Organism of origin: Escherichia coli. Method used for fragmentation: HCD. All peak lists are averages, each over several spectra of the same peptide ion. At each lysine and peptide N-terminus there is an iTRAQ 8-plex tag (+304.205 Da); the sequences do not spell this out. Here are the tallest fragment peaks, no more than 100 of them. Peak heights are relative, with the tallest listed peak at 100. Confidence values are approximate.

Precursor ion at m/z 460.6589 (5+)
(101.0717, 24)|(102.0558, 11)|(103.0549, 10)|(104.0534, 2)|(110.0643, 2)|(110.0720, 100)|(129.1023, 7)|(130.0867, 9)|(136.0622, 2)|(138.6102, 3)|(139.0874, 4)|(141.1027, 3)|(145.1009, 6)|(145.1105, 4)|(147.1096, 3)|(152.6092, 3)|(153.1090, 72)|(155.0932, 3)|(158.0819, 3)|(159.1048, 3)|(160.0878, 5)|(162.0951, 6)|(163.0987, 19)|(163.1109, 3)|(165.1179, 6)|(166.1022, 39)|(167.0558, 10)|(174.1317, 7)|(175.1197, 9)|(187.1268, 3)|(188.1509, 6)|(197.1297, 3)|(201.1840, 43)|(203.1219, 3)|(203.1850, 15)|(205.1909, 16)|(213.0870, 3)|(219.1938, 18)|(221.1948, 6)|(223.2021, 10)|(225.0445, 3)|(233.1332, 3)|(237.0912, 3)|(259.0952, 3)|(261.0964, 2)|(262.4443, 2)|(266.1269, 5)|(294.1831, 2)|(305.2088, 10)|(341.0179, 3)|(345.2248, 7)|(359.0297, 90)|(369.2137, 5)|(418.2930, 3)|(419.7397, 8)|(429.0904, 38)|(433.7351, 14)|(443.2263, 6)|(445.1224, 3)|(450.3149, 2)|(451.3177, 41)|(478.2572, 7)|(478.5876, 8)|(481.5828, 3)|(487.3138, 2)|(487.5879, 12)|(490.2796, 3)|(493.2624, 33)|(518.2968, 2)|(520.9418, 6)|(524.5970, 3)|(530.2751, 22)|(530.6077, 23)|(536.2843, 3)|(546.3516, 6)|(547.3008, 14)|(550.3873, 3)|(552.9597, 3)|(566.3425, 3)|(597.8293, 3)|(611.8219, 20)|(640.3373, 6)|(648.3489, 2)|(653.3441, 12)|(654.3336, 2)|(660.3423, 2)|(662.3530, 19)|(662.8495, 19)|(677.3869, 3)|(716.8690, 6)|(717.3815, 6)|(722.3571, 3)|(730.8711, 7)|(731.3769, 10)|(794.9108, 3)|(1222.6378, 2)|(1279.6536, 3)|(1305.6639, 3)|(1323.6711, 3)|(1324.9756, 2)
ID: FREELNETHQLFK - secure, 99%
Formula: C90[13C]14H163N27[15N]2O29; Calculated monoisotopic mass: 2298.2582 Da; Backbone bonds with an ion: 9 of 12; From protein: Probable protease SohB (sohB, P0AG14); Residues whose order the peaks leave open: F1-E3, L11-F12
Fragment assignments: 101.0717 [imm Q]; 102.0558 [imm E]; 110.0720 [imm H]; 305.2088 [intact tag]; 369.2137 [b_3++]; 433.7351 [b_4++]; 451.3177 [y_1]; 487.5879 [b_9+++]; 490.2796 [b_5++]; 530.2751 [b_10+++]; 530.6077 [b_10+++ isotope]; 547.3008 [b_6++]; 611.8219 [b_7++]; 653.3441 [b_8-H2O++]; 662.3530 [b_8++]; 662.8495 [b_8++ isotope]; 717.3815 [y_9++]; 722.3571 [b_9-NH3++]; 730.8711 [b_9++]; 731.3769 [b_9++ isotope]; 794.9108 [b_10++]; 1222.6378 [b_7]; 1305.6639 [b_8-H2O]; 1323.6711 [b_8]